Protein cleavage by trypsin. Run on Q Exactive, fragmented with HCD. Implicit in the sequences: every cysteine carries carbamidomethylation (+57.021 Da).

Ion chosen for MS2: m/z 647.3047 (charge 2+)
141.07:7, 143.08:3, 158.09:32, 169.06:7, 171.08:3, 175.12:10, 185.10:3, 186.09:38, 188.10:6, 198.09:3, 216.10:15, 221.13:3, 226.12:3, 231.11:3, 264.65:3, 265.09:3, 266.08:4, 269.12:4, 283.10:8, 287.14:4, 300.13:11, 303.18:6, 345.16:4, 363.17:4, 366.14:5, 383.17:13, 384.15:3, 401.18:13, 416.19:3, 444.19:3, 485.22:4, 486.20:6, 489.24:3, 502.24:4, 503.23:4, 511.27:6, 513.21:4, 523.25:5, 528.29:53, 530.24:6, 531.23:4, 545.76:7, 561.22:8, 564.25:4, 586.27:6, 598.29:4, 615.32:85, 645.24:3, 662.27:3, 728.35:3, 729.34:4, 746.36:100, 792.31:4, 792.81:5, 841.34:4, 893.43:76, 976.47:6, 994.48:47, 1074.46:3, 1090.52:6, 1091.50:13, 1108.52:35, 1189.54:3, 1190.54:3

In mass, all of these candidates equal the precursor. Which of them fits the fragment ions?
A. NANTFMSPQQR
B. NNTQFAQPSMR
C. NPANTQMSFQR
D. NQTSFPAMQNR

Answer: A (NANTFMSPQQR). Ion matches (b and y): 11 for A, 1 for B, 2 for C and 2 for D.

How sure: near certain, 99%
Annotated peaks: 158.09 a2; 169.06 b2-NH3; 175.12 y1; 186.09 b2; 188.10 internal NT-CO; 198.09 internal NT-H2O; 216.10 internal NT; 226.12 internal PQ; 269.12 internal ANT-H2O; 283.10 b3-NH3; 287.14 internal ANT; 300.13 b3; 303.18 y2; 345.16 internal NTF-H2O; 363.17 internal NTF; 383.17 b4-H2O; 384.15 b4-NH3; 401.18 b4; 444.19 internal MSPQ; 511.27 y4-NH3; 528.29 y4; 530.24 b5-H2O; 545.76 y9-H2O++; 598.29 y5-NH3; 615.32 y5; 662.27 b6-NH3; 728.35 y6-H2O; 729.34 y6-NH3; 746.36 y6; 893.43 y7; 976.47 y8-H2O; 994.48 y8; 1091.50 y9-NH3; 1108.52 y9